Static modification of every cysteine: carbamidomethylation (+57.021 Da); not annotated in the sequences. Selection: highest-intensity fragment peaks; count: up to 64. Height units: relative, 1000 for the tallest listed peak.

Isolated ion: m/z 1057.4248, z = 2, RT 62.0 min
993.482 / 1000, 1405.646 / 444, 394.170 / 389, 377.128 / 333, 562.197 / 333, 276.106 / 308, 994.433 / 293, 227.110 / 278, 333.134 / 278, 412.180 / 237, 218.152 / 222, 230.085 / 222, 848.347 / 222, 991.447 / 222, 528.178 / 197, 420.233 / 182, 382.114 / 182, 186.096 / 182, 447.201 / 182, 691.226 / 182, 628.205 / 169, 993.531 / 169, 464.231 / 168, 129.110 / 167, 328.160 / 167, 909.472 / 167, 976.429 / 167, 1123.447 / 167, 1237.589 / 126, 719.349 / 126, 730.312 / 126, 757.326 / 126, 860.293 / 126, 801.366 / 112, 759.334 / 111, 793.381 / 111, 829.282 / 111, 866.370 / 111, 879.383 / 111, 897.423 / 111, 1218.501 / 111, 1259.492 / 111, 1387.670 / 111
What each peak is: 218.152 y(2) +AK | 420.233 y(4) +AM | 897.423 y(8) | 1405.646 y(13) | 562.197 b(5) | 1387.670 y(13)-H2O | 691.226 b(6)-H2O | 860.293 b(8)-NH3
Match: DNM(ox)QGM(ox)PANEPEYGQAMAK - fairly high, 90%
Formula: C85H132N24O33S3 | Calculated monoisotopic mass: 2112.8551 Da | Precursor mass error: -9.5 ppm | Explained intensity: 19% | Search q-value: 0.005

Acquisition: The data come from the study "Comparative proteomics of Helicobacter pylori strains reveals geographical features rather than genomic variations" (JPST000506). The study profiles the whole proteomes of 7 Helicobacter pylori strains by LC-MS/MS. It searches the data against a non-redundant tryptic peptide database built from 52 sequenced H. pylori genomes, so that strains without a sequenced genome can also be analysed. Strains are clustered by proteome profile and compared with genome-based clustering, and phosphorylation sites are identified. Conditions of this sample: organism: Helicobacter pylori. Digestion enzyme: trypsin.